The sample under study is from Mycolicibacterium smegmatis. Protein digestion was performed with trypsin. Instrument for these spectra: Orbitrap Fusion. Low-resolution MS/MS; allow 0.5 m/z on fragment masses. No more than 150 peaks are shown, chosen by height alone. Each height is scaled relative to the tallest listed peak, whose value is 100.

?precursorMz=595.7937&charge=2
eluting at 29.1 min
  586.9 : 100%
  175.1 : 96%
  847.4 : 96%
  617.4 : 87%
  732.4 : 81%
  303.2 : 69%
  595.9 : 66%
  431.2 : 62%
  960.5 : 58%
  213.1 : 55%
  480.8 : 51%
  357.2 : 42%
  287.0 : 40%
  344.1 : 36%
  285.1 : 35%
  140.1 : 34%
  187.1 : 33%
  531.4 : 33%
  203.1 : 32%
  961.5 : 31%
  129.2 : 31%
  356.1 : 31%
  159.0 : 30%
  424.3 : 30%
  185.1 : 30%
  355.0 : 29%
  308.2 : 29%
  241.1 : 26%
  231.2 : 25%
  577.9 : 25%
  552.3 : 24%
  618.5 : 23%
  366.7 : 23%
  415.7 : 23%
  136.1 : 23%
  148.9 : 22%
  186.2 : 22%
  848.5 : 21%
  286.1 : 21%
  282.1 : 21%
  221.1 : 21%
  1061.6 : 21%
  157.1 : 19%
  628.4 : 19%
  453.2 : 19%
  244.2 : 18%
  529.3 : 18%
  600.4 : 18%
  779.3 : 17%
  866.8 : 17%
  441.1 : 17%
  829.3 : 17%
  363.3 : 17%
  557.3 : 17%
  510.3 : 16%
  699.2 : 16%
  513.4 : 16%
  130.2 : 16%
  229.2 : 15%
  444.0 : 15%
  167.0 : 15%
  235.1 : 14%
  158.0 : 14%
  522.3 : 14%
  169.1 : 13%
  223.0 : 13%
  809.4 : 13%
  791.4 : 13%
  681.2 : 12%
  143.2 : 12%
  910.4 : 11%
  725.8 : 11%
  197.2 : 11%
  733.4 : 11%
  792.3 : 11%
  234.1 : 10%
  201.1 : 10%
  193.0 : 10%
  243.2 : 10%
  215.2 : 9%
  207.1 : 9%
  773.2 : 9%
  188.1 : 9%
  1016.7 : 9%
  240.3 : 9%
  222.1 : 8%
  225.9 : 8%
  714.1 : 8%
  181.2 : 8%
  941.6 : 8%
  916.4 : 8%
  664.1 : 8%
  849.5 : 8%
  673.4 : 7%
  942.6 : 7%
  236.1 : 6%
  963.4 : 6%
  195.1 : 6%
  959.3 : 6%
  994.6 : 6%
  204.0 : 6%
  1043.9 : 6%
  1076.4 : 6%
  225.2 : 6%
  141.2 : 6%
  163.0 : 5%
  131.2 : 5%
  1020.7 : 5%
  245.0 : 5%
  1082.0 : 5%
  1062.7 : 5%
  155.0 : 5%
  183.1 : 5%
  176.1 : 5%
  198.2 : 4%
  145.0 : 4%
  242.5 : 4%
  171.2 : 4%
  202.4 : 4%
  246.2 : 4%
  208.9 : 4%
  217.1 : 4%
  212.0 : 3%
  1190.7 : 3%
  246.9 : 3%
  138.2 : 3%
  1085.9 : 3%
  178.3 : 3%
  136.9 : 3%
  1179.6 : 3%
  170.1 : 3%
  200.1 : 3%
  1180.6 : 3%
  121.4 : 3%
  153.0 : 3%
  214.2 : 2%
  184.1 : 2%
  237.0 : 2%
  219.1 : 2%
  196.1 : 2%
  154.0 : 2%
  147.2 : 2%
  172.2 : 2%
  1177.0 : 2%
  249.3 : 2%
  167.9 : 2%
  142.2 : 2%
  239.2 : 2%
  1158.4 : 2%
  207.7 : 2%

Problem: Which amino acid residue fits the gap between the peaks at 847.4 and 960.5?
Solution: The spacing of 113.1 matches leucine or isoleucine (L/I), whose residue mass is 113.1.

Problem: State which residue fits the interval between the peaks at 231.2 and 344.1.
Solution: The observed gap, 112.9, agrees with the residue mass of leucine or isoleucine (L/I), 113.1.

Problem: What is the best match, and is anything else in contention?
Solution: ETLDDWKQR
Match probability: 0.99
Next best: -

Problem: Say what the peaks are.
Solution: y1-H2O = 157.1, imm(W) = 159.0, y1 = 175.1, a2 = 203.1, b2-H2O = 213.1, b2 = 231.2, y2-H2O = 285.1, y2 = 303.2, b3 = 344.1, y5^2+ = 366.7, y6^2+ = 424.3, y3 = 431.2, y7^2+ = 480.8, y8^2+ = 531.4, prec-H2O^2+ = 586.9, y4 = 617.4, y4 isotope = 618.5, y5 = 732.4, y5 isotope = 733.4, y6 = 847.4, y6 isotope = 848.5, y7 = 960.5, y7 isotope = 961.5, y8 = 1061.6, y8 isotope = 1062.7

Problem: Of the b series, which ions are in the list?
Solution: b2 and b3.

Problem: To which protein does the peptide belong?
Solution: Glycine cleavage T protein (Aminomethyl transferase) (MSMEI_5642, I7G8V2), residues 184 to 192.

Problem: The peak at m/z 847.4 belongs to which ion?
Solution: It is y6 at m/z 847.4: the last 6 residues (DDWKQR), charge 1+.